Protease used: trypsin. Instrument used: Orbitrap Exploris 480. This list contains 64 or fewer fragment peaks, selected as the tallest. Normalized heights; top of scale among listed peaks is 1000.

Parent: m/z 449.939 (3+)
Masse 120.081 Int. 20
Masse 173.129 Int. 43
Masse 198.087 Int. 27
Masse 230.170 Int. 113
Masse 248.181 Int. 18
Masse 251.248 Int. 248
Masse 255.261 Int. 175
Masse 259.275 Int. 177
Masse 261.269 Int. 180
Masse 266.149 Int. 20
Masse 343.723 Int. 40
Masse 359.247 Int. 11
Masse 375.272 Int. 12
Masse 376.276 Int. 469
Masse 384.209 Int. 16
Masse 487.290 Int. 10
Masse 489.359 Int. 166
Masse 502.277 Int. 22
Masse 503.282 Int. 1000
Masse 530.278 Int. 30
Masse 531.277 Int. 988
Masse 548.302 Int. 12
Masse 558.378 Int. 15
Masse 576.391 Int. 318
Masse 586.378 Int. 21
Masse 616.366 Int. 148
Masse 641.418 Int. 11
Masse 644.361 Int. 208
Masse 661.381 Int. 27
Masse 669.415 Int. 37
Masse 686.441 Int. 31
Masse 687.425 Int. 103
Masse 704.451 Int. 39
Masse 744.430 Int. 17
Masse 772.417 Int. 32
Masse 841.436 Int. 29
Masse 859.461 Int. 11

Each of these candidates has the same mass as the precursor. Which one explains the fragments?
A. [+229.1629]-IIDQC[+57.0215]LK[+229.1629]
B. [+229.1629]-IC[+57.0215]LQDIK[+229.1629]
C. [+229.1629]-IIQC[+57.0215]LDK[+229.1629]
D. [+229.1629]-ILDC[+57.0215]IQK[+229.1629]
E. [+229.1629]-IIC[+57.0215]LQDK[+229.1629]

Choose B, [+229.1629]-IC[+57.0215]LQDIK[+229.1629].

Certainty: fairly high
Fragment assignments: {"503.28": "b2", "376.28": "y1", "489.36": "y2", "616.37": "b3", "230.17": "intact tag", "841.44": "b5-H2O", "586.38": "y3-H2O", "744.43": "b4", "359.25": "y1-NH3", "859.46": "b5"}
Apparently also in the isolation window: [+229.1629]-REEQSLK[+229.1629] (3+, m/z 449.94): y3 576.39, b3 644.36, y4 704.45, b4 772.42